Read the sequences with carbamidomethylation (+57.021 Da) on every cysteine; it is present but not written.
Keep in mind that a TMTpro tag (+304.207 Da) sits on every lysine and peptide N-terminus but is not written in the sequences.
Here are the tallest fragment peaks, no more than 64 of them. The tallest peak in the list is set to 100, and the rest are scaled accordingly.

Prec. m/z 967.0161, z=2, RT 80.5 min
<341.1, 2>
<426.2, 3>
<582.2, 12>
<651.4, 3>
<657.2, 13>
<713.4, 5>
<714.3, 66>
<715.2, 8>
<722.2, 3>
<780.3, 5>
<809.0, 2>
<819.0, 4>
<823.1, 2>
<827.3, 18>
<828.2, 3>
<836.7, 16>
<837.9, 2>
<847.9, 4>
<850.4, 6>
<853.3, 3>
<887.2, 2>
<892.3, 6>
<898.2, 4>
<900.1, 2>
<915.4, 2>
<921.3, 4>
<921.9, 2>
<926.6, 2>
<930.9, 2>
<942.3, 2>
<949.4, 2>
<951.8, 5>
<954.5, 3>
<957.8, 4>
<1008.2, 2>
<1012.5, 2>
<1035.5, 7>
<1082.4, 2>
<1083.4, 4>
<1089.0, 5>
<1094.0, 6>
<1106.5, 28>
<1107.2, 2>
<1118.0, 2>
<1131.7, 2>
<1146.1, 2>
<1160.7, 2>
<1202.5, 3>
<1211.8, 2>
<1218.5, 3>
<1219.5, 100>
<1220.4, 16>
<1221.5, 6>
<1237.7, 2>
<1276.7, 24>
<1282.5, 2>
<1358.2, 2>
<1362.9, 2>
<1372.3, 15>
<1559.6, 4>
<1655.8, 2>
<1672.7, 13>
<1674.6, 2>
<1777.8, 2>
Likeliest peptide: QFAAQANAIGPWIQN
Certainty: secure, 99%
Modifications: only the fixed ones | Molecular formula: C82[13C]7H134N22[15N]2O24 | Theoretical neutral mass: 1932.0178 Da | Precursor error: -0.1 ppm | Bonds covered: 10 of 14 | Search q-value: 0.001 | Protein match: Alpha-actinin-2 (ACTN2, P35609) | Residues: 641-655 | Taxon: Homo sapiens | Observed mass: 1932.018 Da | Cleavage: one end was not made by the enzyme
Peak assignments:
m/z 657.2: y5
m/z 714.3: y6
m/z 827.3: y7
m/z 898.2: y8
m/z 1012.5: y9
m/z 1083.4: y10
m/z 1282.5: y12
m/z 651.4: b3
m/z 722.2: b4
m/z 850.4: b5
m/z 921.3: b6
m/z 1035.5: b7
m/z 1106.5: b8
m/z 1219.5: b9
m/z 1276.7: b10
m/z 1559.6: b12
m/z 1672.7: b13
m/z 1202.5: b9-NH3
m/z 1655.8: b13-NH3
m/z 957.8: prec-H2O^2
m/z 715.2: y6 iso1
m/z 828.2: y7 iso1
m/z 1220.4: b9 iso1

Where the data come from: The biological source of the sample is Homo sapiens. Digestion was done with trypsin. MS/MS on Orbitrap Fusion Lumos, fragmentation by CID. Fragments were measured at unit resolution, so match them within 0.5 m/z.